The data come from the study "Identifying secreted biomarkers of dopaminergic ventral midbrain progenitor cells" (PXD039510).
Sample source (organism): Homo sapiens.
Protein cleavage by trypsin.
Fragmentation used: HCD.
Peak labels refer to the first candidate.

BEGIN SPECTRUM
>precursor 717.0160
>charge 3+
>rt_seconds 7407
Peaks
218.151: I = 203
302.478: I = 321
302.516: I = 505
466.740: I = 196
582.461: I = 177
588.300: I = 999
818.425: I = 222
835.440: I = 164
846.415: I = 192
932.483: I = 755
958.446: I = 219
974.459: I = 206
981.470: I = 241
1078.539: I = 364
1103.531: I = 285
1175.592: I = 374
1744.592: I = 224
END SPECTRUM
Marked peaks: y(2) (218.151); y(11) 2+ (588.300); y(8) (818.425); y(10) (1078.539); y(11) (1175.592)
Candidate: QMSYGFLFPPYLSSSPEAK
How sure: fairly confident
Elemental formula: C101H145N21O29S
Mass error: +1.1 ppm
Matched intensity: 38%
From protein: Autotaxin (ENPP2, Q13822)
Residues whose order the peaks leave open: Q1-F8, P10-Y11, L12-E17, A18-K19